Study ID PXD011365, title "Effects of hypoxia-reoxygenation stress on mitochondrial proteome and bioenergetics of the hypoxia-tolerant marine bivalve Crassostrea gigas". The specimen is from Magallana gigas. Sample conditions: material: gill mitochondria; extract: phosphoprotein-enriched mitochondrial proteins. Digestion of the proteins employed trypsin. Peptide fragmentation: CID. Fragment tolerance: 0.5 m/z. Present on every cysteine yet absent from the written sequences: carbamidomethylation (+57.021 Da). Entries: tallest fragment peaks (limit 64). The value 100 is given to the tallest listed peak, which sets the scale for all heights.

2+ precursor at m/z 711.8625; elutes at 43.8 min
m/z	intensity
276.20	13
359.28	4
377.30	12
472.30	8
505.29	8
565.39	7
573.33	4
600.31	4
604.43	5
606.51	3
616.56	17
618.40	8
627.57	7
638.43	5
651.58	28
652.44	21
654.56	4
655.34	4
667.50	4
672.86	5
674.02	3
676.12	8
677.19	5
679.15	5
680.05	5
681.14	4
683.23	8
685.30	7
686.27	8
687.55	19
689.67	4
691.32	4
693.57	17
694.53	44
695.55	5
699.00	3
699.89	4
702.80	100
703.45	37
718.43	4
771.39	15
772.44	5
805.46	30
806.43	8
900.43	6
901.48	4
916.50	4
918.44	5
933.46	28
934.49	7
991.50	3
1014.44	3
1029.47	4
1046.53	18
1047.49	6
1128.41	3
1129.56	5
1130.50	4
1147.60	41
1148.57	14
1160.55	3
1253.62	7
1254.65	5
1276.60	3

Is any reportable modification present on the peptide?
No.

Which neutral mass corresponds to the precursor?
Take the m/z, subtract 1.00728, multiply what remains by 2, and you get 1421.710 Da.

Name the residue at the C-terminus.
K, lysine.

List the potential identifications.
  FQTLQSNVQTEK	0.99

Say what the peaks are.
y4 (505.29), y5 +V (604.43), y6 +N (718.43), y7 +S (805.46), y8 +Q (933.46), y10 +TL (1147.60), y11++ +Q (638.43), b5 (618.40), b8 +SNV (918.44), b11 +QTE (1276.60), y8-NH3 (916.50), b4-H2O (472.30), b5-H2O (600.31), b8-H2O (900.43), y2 or b2 (276.20), y3 or b3 (377.30), b9 or y9 (1046.53), precursor-H2O++ (702.80), y7 M+1 (806.43), y8 M+1 (934.49), y10 M+1 (1148.57)

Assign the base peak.
m/z 702.80 corresponds to precursor-H2O++, i.e. the whole peptide after loss of water.

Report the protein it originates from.
Proline-rich AKT1 substrate 1 (A0A8W8N6L7), residues 220 to 231; the same sequence is also encoded elsewhere (other genes: 1).

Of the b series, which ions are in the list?
b5, b8 and b11.

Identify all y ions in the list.
y4, y5, y6, y7, y8, y10 and y11.